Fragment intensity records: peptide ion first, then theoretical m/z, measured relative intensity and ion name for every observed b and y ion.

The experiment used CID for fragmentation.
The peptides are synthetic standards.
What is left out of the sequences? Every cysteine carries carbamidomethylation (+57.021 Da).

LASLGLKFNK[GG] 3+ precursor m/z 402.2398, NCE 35
mz:185.128 int:29 b2
mz:261.156 int:17 y1
mz:272.160 int:6 b3
mz:325.685 int:2 y4²⁺
mz:342.226 int:3 b7²⁺
mz:375.199 int:5 y2
mz:382.227 int:11 y5²⁺
mz:385.245 int:30 b4
mz:410.737 int:35 y6²⁺
mz:415.760 int:1 b8²⁺
mz:442.266 int:3 b5
mz:467.279 int:15 y7²⁺
mz:472.782 int:11 b9²⁺
mz:510.795 int:100 y8²⁺
mz:522.267 int:6 y3
mz:546.314 int:57 y9²⁺
mz:555.350 int:1 b6
mz:650.362 int:5 y4
mz:820.468 int:7 y6

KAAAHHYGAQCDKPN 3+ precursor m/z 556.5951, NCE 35
mz:200.139 int:2 b2
mz:230.114 int:20 y2
mz:240.140 int:3 b5²⁺
mz:271.176 int:2 b3
mz:308.669 int:7 b6²⁺
mz:317.137 int:2 y5²⁺
mz:342.214 int:5 b4
mz:358.208 int:9 y3
mz:381.166 int:11 y6²⁺
mz:390.201 int:23 b7²⁺
mz:416.685 int:3 y7²⁺
mz:418.712 int:5 b8²⁺
mz:445.195 int:6 y8²⁺
mz:454.230 int:16 b9²⁺
mz:473.235 int:8 y4
mz:479.272 int:18 b5
mz:518.260 int:42 b10²⁺
mz:526.727 int:27 y9²⁺
mz:595.256 int:16 y10²⁺
mz:598.275 int:9 b11²⁺
mz:616.331 int:18 b6
mz:633.266 int:14 y5
mz:655.788 int:19 b12²⁺
mz:663.786 int:8 y11²⁺
mz:699.304 int:16 y12²⁺
mz:719.836 int:79 b13²⁺
mz:734.823 int:44 y13²⁺
mz:761.325 int:24 y6
mz:768.362 int:42 b14²⁺
mz:770.341 int:100 y14²⁺
mz:779.395 int:4 b7
mz:832.362 int:6 y7
mz:836.416 int:4 b8
mz:889.383 int:20 y8
mz:907.453 int:3 b9
mz:1035.512 int:2 b10
mz:1052.447 int:8 y9
mz:1310.569 int:1 b12

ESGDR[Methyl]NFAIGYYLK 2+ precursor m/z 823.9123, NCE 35
mz:260.197 int:10 y2
mz:410.683 int:1 b7²⁺
mz:423.260 int:32 y3
mz:446.201 int:2 b8²⁺
mz:502.743 int:3 b9²⁺
mz:531.254 int:5 b10²⁺
mz:544.792 int:1 y9²⁺
mz:559.247 int:3 b5
mz:586.324 int:15 y4
mz:612.786 int:15 b11²⁺
mz:629.851 int:100 y10²⁺
mz:643.345 int:68 y5
mz:673.290 int:8 b6
mz:687.364 int:4 y11²⁺
mz:694.318 int:18 b12²⁺
mz:715.875 int:10 y12²⁺
mz:750.859 int:11 b13²⁺
mz:756.429 int:28 y6
mz:759.391 int:73 y13²⁺
mz:891.396 int:33 b8
mz:974.535 int:8 y8
mz:1004.480 int:75 b9
mz:1061.501 int:28 b10
mz:1088.578 int:11 y9
mz:1224.564 int:72 b11
mz:1258.694 int:4 y10
mz:1387.628 int:63 b12
mz:1500.712 int:52 b13
mz:1517.775 int:1 y13

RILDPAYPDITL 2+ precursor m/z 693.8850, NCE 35
mz:233.150 int:5 y2
mz:383.277 int:1 b3
mz:498.303 int:9 b4
mz:521.272 int:2 b9²⁺
mz:558.313 int:78 y5
mz:577.814 int:18 b10²⁺
mz:628.338 int:50 b11²⁺
mz:666.393 int:8 b6
mz:721.377 int:6 y6
mz:829.457 int:100 b7
mz:889.467 int:6 y8
mz:1004.494 int:1 y9
mz:1041.536 int:5 b9
mz:1154.620 int:16 b10

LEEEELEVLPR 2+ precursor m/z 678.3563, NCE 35
mz:243.134 int:11 b2
mz:272.172 int:74 y2
mz:372.177 int:8 b3
mz:385.256 int:100 y3
mz:484.324 int:42 y4
mz:501.219 int:9 b4
mz:557.293 int:9 y9²⁺
mz:613.367 int:57 y5
mz:621.814 int:2 y10²⁺
mz:630.262 int:17 b5
mz:726.451 int:37 y6
mz:743.346 int:26 b6
mz:855.493 int:23 y7
mz:872.388 int:25 b7
mz:971.457 int:81 b8
mz:984.536 int:18 y8
mz:1084.541 int:76 b9
mz:1113.579 int:38 y9
mz:1181.594 int:2 b10

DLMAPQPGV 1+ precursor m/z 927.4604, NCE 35
mz:272.160 int:12 y3
mz:360.159 int:12 b3
mz:431.196 int:29 b4
mz:497.272 int:100 y5
mz:528.249 int:2 b5
mz:568.309 int:29 y6
mz:656.307 int:62 b6
mz:699.349 int:21 y7
mz:753.360 int:14 b7
mz:810.381 int:82 b8
mz:812.433 int:2 y8

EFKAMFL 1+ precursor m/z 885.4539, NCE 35
mz:405.213 int:8 b3
mz:476.250 int:25 b4
mz:607.291 int:68 b5
mz:609.343 int:18 y5
mz:754.359 int:100 b6
mz:756.411 int:23 y6

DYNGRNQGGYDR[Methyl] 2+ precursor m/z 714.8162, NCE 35
mz:518.750 int:2 y9²⁺
mz:524.246 int:1 y4
mz:575.771 int:3 y10²⁺
mz:581.268 int:4 y5
mz:606.263 int:4 b5
mz:657.303 int:100 y11²⁺
mz:823.369 int:6 y7
mz:848.365 int:3 b7
mz:962.407 int:2 b9
mz:1125.471 int:8 b10
mz:1240.498 int:27 b11

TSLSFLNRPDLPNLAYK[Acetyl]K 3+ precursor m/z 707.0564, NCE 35
mz:302.171 int:2 b3
mz:317.218 int:1 y2
mz:389.203 int:4 b4
mz:438.253 int:20 y7²⁺
mz:460.253 int:3 b8²⁺
mz:480.282 int:4 y3
mz:494.795 int:3 y8²⁺
mz:508.780 int:1 b9²⁺
mz:536.271 int:4 b5
mz:551.319 int:9 y4
mz:552.308 int:2 y9²⁺
mz:566.293 int:2 b10²⁺
mz:600.835 int:12 y10²⁺
mz:622.835 int:11 b11²⁺
mz:649.356 int:5 b6
mz:664.403 int:3 y5
mz:671.362 int:3 b12²⁺
mz:678.885 int:12 y11²⁺
mz:728.383 int:2 b13²⁺
mz:735.907 int:47 y12²⁺
mz:763.398 int:1 b7
mz:778.446 int:3 y6
mz:784.925 int:6 b14²⁺
mz:792.449 int:59 y13²⁺
mz:820.444 int:3 b15²⁺
mz:865.983 int:59 y14²⁺
mz:875.499 int:14 y7
mz:909.499 int:100 y15²⁺
mz:919.500 int:6 b8
mz:966.041 int:62 y16²⁺
mz:987.028 int:2 b17²⁺
mz:988.583 int:4 y8
mz:1009.557 int:4 y17²⁺
mz:1131.579 int:1 b10
mz:1200.662 int:5 y10
mz:1244.663 int:5 b11

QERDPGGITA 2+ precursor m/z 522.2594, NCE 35
mz:191.103 int:31 y2
mz:258.108 int:2 b2
mz:304.187 int:3 y3
mz:414.210 int:3 b3
mz:418.230 int:8 y5
mz:427.212 int:31 b8²⁺
mz:477.736 int:100 b9²⁺
mz:515.282 int:15 y6
mz:529.237 int:8 b4
mz:683.311 int:3 b6
mz:740.332 int:5 b7
mz:786.410 int:3 y8
mz:853.416 int:52 b8

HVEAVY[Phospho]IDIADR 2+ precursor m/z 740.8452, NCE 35
mz:237.135 int:34 b2
mz:290.146 int:8 y2
mz:351.693 int:3 y6²⁺
mz:361.183 int:26 y3
mz:366.177 int:20 b3
mz:390.160 int:6 b6²⁺
mz:437.214 int:23 b4
mz:446.702 int:19 b7²⁺
mz:473.208 int:11 y7²⁺
mz:474.267 int:58 y4
mz:504.215 int:7 b8²⁺
mz:522.742 int:18 y8²⁺
mz:536.283 int:42 b5
mz:558.260 int:29 y9²⁺
mz:560.757 int:7 b9²⁺
mz:589.294 int:69 y5
mz:596.276 int:21 b10²⁺
mz:622.782 int:14 y10²⁺
mz:653.789 int:16 b11²⁺
mz:672.316 int:33 y11²⁺
mz:702.378 int:73 y6
mz:779.312 int:24 b6
mz:892.396 int:27 b7
mz:945.408 int:65 y7
mz:1007.423 int:59 b8
mz:1044.476 int:41 y8
mz:1115.513 int:78 y9
mz:1120.507 int:27 b9
mz:1191.545 int:9 b10
mz:1244.556 int:100 y10
mz:1306.572 int:42 b11
mz:1343.624 int:8 y11

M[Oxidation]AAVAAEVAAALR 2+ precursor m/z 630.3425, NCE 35
mz:219.080 int:18 b2
mz:288.203 int:7 y2
mz:290.117 int:23 b3
mz:359.240 int:14 y3
mz:389.185 int:23 b4
mz:430.277 int:26 y4
mz:460.222 int:14 b5
mz:501.314 int:19 y5
mz:531.260 int:10 b6
mz:600.383 int:15 y6
mz:660.302 int:8 b7
mz:729.425 int:22 y7
mz:759.371 int:13 b8
mz:800.462 int:43 y8
mz:830.408 int:19 b9
mz:871.500 int:100 y9
mz:901.445 int:11 b10
mz:970.568 int:49 y10
mz:972.482 int:10 b11
mz:1041.605 int:14 y11
mz:1085.566 int:6 b12